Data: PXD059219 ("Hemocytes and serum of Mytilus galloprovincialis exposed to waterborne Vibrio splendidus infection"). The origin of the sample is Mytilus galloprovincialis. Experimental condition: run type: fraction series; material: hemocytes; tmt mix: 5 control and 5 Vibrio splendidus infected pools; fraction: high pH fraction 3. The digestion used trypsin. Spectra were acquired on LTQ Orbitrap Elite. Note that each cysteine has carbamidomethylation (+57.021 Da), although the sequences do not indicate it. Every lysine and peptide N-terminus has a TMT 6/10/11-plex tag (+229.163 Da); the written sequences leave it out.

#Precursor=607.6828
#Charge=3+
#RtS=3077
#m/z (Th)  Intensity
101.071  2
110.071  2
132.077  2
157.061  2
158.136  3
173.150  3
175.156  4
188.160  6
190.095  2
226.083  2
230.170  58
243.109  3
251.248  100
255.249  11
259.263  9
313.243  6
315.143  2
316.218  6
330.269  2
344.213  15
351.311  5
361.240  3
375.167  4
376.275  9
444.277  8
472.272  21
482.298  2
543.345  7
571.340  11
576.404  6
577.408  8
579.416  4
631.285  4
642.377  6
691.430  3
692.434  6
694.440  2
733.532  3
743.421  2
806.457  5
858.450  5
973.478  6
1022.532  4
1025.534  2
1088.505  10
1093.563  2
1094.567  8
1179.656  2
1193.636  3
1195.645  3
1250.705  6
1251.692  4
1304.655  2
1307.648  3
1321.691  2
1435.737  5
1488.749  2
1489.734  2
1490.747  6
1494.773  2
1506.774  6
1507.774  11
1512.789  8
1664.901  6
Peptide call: NQVATDDDKK [almost certain]
Elemental formula: C69[13C]12H136N17[15N]3O26; Calculated monoisotopic mass: 1820.0248 Da; Protein: Cortactin (MGAL_10B060792, A0A8B6BP95)
Peaks accounted for: immonium Q 101.071, tag ion 230.170, a1 316.218, b1 344.213, y1 376.275, a2 444.277, b2 472.272, y4^2 482.298, a3 543.345, b3 571.340, b4 642.377, y2 733.532, b5 743.421, b6 858.450, b7 973.478, b8 1088.505, y6 1179.656, y7 1250.705